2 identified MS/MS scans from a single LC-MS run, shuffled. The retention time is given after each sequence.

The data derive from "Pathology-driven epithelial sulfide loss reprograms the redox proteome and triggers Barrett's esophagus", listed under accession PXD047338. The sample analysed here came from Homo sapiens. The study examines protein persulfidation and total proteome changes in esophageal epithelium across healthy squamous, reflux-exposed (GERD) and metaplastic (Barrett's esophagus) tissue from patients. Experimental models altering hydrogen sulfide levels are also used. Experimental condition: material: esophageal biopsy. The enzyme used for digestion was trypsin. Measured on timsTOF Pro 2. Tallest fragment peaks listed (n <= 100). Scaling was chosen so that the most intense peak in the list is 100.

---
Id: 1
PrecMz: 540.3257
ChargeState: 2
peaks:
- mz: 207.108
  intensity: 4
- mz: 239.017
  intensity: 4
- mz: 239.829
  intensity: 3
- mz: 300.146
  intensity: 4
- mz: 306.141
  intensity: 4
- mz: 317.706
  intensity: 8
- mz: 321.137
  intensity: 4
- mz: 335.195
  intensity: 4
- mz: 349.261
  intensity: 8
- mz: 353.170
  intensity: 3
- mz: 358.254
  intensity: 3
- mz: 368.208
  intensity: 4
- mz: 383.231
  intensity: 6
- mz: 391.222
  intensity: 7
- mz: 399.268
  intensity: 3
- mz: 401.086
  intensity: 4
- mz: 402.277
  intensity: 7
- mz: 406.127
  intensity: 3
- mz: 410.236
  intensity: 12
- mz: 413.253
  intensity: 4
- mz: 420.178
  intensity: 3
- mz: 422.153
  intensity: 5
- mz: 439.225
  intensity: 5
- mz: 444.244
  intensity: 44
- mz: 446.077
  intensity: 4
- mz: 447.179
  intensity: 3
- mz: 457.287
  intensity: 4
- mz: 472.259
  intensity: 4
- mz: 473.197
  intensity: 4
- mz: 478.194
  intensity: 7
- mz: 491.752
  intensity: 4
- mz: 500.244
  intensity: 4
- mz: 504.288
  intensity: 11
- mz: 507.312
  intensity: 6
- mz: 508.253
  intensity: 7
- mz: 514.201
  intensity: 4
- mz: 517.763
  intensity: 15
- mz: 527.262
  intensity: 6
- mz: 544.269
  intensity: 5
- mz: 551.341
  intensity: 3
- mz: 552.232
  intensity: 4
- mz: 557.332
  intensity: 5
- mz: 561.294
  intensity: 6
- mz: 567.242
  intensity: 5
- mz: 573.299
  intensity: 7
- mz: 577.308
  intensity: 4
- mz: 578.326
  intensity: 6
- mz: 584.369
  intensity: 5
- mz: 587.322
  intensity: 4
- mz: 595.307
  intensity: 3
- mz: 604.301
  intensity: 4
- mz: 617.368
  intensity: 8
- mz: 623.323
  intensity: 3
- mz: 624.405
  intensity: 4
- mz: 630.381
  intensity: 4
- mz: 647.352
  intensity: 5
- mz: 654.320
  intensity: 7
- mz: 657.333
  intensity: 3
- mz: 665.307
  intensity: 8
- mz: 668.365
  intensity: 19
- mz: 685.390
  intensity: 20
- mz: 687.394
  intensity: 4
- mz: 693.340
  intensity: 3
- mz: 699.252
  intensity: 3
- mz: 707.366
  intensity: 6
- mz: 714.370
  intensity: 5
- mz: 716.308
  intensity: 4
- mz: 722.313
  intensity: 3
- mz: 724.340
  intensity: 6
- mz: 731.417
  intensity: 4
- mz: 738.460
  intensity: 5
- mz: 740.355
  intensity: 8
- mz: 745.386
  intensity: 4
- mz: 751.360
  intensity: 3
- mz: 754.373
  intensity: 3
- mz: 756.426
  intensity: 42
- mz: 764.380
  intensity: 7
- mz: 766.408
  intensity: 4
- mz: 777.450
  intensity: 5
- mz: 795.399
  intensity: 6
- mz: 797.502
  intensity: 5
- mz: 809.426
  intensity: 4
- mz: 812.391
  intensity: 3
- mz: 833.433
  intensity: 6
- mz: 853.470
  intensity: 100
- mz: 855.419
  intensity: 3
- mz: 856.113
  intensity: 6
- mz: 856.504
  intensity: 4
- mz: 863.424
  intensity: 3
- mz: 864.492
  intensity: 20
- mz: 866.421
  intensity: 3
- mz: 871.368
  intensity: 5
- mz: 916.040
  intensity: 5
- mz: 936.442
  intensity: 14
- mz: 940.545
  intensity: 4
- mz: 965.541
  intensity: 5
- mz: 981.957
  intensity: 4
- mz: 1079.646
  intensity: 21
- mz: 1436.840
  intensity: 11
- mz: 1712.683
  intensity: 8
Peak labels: y4 = 444.244; y5 = 557.332; y6 = 685.390; y7 = 756.426; y8 = 853.470; y6-NH3 = 668.365; precursor = 1079.646; internal PAQLPA = 578.326
Candidate sequences:
  LLPAQLPAEK (confidence 99%)
RT: 55.3 min

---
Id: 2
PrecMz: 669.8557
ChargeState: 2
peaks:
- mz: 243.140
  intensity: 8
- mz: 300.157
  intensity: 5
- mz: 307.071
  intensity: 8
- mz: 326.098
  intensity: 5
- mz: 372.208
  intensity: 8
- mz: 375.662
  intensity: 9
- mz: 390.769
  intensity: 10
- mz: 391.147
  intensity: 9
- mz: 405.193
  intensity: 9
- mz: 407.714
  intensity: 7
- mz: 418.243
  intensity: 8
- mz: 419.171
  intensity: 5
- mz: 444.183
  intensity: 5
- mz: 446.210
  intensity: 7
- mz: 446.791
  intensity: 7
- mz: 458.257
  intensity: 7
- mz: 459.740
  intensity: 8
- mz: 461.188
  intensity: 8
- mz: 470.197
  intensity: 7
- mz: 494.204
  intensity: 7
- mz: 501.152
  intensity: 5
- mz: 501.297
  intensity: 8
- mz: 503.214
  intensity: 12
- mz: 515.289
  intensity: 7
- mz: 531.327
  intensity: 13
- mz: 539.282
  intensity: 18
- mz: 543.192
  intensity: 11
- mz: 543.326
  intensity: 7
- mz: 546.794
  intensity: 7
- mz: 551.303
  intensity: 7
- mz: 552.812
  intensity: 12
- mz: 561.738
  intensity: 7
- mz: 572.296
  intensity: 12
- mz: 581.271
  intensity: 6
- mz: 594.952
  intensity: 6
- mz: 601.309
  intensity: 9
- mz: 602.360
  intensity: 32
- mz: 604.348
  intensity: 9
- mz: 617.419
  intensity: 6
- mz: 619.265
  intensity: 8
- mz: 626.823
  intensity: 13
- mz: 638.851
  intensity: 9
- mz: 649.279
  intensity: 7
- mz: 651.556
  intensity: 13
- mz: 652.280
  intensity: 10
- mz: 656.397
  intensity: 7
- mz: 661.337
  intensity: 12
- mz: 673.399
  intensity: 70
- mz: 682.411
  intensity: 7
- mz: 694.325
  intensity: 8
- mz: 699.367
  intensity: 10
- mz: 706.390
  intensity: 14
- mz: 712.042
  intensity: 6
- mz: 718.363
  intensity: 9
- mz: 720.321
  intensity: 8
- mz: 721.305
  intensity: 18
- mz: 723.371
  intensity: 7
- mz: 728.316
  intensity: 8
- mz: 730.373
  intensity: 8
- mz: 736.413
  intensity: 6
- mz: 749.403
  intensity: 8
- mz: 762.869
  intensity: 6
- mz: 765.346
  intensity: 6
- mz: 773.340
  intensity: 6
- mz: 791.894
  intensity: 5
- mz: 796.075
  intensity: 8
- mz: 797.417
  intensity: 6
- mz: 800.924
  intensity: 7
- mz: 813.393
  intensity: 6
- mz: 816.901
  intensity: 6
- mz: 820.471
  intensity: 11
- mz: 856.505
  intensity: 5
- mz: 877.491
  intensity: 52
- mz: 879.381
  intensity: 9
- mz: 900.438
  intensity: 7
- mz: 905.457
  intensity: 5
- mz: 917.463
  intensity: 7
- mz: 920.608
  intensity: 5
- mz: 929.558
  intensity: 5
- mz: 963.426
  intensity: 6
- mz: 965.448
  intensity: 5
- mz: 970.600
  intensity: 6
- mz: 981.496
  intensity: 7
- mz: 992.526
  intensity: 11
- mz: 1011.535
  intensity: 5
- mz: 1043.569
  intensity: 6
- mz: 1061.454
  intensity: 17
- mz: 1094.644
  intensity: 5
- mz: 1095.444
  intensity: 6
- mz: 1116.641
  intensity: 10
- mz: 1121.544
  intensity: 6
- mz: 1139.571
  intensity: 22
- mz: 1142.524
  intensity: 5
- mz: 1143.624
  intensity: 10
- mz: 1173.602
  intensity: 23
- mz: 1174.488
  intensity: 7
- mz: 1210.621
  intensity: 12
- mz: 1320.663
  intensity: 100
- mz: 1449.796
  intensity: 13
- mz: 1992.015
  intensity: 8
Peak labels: y4 = 418.243; y5 = 531.327; y6 = 602.360; y7 = 673.399; y8 = 820.471; y9 = 877.491; y10 = 992.526; y11 = 1139.571; y12 = 1210.621; b4-H2O = 444.183; precursor-NH3++ = 661.337
Candidate sequences:
  QAFDGFAALGVSR (confidence 90%)
RT: 85.2 min